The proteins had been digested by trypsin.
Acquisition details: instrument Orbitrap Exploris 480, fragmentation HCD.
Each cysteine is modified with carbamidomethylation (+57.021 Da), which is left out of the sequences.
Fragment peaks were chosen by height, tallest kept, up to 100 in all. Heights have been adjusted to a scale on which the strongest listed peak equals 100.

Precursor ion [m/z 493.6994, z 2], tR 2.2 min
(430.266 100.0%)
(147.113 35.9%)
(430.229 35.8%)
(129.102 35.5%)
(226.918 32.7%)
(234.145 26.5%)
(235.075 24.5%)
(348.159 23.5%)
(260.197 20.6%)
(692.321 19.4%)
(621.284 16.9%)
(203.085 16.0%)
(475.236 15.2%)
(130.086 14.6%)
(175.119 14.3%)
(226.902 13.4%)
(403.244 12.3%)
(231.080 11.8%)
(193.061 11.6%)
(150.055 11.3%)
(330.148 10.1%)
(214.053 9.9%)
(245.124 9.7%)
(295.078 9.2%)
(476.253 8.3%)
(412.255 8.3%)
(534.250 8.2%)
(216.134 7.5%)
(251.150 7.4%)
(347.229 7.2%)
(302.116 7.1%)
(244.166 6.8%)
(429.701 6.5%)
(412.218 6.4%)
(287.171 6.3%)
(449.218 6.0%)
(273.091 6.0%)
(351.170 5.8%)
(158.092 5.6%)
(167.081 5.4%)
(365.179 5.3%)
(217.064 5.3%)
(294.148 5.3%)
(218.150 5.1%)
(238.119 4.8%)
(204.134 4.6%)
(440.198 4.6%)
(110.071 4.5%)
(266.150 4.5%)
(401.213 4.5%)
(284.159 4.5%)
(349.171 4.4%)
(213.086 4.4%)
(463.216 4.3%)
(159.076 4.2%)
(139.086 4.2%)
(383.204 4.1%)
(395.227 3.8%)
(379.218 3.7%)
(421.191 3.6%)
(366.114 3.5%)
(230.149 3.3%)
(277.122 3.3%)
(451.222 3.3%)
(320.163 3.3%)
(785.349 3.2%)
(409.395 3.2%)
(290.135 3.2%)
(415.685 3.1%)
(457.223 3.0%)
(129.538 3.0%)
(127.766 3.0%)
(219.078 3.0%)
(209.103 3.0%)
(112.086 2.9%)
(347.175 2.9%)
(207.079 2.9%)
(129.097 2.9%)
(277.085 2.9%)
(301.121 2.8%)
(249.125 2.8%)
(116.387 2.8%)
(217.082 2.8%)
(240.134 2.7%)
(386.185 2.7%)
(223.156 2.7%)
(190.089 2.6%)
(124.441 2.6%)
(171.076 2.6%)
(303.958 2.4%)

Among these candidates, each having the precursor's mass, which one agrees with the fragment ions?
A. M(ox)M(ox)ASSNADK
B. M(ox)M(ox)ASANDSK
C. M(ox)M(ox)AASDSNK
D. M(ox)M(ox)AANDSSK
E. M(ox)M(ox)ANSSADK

B, that is, M(ox)M(ox)ASANDSK. Totals of matched b and y ions: 6 for A, 9 for B, 6 for C, 6 for D and 5 for E.

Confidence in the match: 0.99
Peak annotations: y1-H2O 129.102, y1-NH3 130.086, y1 147.113, y2-H2O 216.134, b2-CH4SO 231.080, y2 234.145, b2 295.078, b3-CH4SO 302.116, y3 349.171, b3 366.114, y4 463.216, y5 534.250, y6 621.284, y7 692.321